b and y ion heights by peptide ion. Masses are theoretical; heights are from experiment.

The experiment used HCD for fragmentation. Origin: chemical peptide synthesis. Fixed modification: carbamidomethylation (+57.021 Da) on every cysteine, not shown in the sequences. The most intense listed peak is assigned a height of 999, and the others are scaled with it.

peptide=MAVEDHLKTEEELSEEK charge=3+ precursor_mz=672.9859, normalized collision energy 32
147.113|230 y1
203.085|629 b2
203.103|20 y3++
276.155|220 y2
302.153|70 b3
405.198|30 y3
492.230|170 y4
546.223|20 b5
577.779|20 b10++
605.314|140 y5
611.296|30 y10++
642.300|30 b11++
683.282|20 b6
706.822|20 b12++
734.357|150 y6
736.367|310 y12++
793.881|270 y13++
796.366|70 b7
806.880|70 b14++
858.402|490 y14++
863.399|190 y7
871.401|40 b15++
907.936|999 y15++
924.461|30 b8
943.455|879 y16++
992.442|100 y8
1093.490|240 y9
1221.584|180 y10
1334.669|80 y11

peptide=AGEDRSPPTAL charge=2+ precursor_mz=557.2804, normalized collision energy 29
129.066|20 b2
132.102|420 y1
203.139|769 y2
357.164|470 b7++
401.239|120 y4
405.691|350 b8++
456.215|539 b9++
491.733|929 b10++
498.292|250 y5
529.237|120 b5
616.269|440 b6
713.321|140 b7
810.374|20 b8
911.422|999 b9
982.459|659 b10

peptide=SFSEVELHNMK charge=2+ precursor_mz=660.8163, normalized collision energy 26
147.113|110 y1
235.108|460 b2
278.153|80 y2
322.140|160 b3
392.196|220 y3
435.729|80 y7++
451.182|190 b4
500.250|80 y8++
522.243|60 b9++
529.255|320 y4
543.766|999 y9++
550.251|90 b5
617.300|180 y10++
642.339|310 y5
679.293|70 b6
771.382|619 y6
792.377|50 b7
870.450|490 y7
929.436|110 b8
999.493|230 y8
1043.479|90 b9
1086.525|949 y9
1174.520|90 b10

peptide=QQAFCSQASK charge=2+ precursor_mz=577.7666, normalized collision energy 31
147.113|220 y1
234.145|360 y2
257.124|160 b2
305.182|280 y3
328.162|40 b3
340.655|40 y6++
414.189|160 y7++
433.241|140 y4
475.230|40 b4
520.273|589 y5
680.303|999 y6
827.372|649 y7
898.409|869 y8

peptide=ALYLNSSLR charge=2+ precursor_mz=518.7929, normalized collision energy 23
175.119|30 y1
185.128|390 b2
288.203|20 y2
348.192|370 b3
375.235|60 y3
426.732|649 y7++
461.276|90 b4
462.267|150 y4
483.274|90 y8++
575.319|30 b5
576.310|679 y5
689.394|599 y6
852.457|999 y7

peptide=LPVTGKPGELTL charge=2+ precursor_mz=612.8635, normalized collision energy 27
132.102|230 y1
211.144|380 b2
233.150|200 y2
310.213|170 b3
411.260|70 b4
440.250|30 b9++
468.282|50 b5
496.792|60 b10++
507.795|20 y10++
532.298|40 y5
547.316|320 b11++
556.322|999 y11++
596.377|30 b6
629.350|220 y6
750.451|60 b8
814.467|160 y8
879.493|60 b9
915.515|519 y9
992.578|60 b10
1014.583|310 y10
1111.636|90 y11

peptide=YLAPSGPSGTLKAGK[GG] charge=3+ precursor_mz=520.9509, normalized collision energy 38
261.156|260 y1
277.155|999 b2
318.177|200 y2
348.192|130 b3
366.224|20 y6++
389.214|160 y3
486.777|240 y9++
515.288|60 y10++
517.309|280 y4
558.804|30 y11++
589.298|70 b6
607.330|250 y12++
630.393|160 y5
642.849|70 y13++
731.441|190 y6
788.462|200 y7
875.495|200 y8
972.547|210 y9
1029.569|150 y10
1116.601|190 y11
1213.654|10 y12

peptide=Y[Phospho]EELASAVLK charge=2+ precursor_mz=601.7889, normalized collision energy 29
147.113|579 y1
260.197|480 y2
359.265|100 y3
373.080|619 b2
502.122|420 b3
517.334|539 y5
588.372|999 y6
701.456|639 y7
830.498|839 y8

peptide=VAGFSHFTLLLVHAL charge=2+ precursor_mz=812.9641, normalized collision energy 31
132.102|30 y1
171.113|80 b2
203.139|40 y2
228.134|160 b3
340.198|999 y3
375.203|30 b4
439.266|170 y4
537.293|70 b10++
552.350|110 y5
582.350|70 y10++
593.835|100 b11++
599.294|160 b6
625.866|90 y11++
665.434|60 y6
699.401|70 y12++
711.898|390 b13++
727.911|130 y13++
746.362|160 b7
747.417|330 b14++
763.430|90 y14++
778.519|40 y7
847.410|130 b8
879.566|120 y8
960.494|250 b9
1026.635|120 y9
1073.578|400 b10
1163.693|70 y10
1186.662|470 b11
1250.726|60 y11
1285.730|509 b12